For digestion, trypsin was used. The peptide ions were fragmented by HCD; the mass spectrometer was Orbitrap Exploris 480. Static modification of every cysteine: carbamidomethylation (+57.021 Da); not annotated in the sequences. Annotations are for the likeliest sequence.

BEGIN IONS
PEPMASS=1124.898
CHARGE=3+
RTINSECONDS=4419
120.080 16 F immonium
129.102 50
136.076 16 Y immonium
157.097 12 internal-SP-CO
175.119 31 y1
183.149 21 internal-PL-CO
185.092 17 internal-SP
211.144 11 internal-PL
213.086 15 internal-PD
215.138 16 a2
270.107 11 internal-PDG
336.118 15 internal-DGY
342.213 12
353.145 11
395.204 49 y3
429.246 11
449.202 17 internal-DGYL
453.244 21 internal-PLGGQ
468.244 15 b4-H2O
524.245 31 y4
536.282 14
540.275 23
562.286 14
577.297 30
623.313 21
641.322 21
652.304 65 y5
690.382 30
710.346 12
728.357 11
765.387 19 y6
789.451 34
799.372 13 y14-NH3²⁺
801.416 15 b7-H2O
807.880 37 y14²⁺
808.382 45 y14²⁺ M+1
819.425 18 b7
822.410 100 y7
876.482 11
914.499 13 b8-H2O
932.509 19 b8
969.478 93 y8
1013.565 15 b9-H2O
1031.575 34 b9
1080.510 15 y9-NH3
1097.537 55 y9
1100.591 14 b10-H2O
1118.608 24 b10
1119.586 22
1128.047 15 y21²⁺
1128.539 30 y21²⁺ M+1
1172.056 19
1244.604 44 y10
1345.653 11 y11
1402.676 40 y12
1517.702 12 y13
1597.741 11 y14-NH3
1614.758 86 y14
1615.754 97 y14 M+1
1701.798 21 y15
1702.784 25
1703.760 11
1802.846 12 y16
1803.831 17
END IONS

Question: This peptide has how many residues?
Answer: The peptide has 31 residues.

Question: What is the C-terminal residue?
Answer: That is arginine (R).

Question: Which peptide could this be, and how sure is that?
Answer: EIKDGYLLVSPLGGQTSPDGTFQFGIQEGYR [very high]

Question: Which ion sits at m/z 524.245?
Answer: That's y4 at m/z 524.245, in other words the last 4 residues (EGYR), charge 1+.